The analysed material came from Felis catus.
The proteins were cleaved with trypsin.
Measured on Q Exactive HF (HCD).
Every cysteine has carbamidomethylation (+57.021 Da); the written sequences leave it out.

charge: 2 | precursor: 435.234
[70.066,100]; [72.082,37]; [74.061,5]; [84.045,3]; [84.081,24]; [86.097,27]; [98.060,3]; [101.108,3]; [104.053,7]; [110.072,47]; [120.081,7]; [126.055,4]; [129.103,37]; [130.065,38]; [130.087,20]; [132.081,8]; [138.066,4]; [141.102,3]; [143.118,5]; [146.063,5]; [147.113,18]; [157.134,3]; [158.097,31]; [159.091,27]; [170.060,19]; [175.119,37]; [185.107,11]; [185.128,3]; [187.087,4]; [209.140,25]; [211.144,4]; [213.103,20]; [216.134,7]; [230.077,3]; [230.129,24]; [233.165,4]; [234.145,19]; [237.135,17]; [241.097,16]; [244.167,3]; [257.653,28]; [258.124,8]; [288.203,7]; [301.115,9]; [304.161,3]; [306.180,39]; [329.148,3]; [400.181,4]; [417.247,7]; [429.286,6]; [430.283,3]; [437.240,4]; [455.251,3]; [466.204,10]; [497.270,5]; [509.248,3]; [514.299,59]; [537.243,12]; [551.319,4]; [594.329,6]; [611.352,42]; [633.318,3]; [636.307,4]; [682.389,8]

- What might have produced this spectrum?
  - HVNDAVSK (confident, 99%)

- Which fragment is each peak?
  72.082: imm. V | 84.081: imm. K-NH3 | 101.108: imm. K | 110.072: imm. H | 129.103: y1-H2O | 130.087: y1-NH3 | 147.113: y1 | 209.140: a2 | 216.134: y2-H2O | 234.145: y2 | 237.135: b2 | 301.115: int(NDA) | 329.148: int(VND) | 400.181: int(VNDA) | 466.204: b4 | 509.248: a5 | 537.243: b5 | 633.318: y6 | 636.307: b6
Probable second peptide in the scan: WAPPLER (2+), giving 175.119: y1 | 258.124: b2 | 304.161: y2 | 417.247: y3 | 514.299: y4 | 611.352: y5 | 682.389: y6